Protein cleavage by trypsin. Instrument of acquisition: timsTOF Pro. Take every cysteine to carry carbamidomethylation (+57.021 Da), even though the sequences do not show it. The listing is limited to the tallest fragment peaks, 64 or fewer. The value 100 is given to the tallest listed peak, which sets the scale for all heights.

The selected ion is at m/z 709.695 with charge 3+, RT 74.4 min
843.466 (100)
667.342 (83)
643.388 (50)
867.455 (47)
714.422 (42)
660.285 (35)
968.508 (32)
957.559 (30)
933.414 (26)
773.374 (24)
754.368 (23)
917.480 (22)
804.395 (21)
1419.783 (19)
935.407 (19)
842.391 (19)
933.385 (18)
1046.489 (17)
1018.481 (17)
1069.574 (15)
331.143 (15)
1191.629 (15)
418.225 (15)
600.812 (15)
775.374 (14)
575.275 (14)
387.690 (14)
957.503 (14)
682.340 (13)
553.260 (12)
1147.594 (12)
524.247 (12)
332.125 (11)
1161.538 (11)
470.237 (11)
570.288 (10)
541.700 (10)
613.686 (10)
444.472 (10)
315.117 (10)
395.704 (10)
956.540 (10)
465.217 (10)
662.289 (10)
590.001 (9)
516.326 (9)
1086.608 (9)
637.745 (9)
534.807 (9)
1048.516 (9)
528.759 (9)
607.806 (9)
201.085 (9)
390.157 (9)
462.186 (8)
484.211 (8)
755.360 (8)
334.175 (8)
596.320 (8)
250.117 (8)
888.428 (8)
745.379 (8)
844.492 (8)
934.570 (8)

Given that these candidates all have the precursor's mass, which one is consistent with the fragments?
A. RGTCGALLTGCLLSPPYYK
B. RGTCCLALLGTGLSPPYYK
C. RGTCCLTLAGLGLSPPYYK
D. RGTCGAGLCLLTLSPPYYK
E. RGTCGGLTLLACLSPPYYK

Answer: D (RGTCGAGLCLLTLSPPYYK). Matched b and y fragment ions: 5 for A, 5 for B, 5 for C, 10 for D and 5 for E.

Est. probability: 99%
What each peak is:
mz,ion
570.288,y4
667.342,y5
334.175,y5++
754.368,y6
867.455,y7
968.508,y8
660.285,b7
773.374,b8
933.414,b9
1046.489,b10
553.260,y4-NH3
755.360,b8-H2O
745.379,a8
1018.481,a10
331.143,internal GLC
Likely interfering peptide: EAMQLEAGAGVAIR/2 at m/z 708.37, with b2 201.085, b3 332.125, y7 643.388, y8 714.422, y9 843.466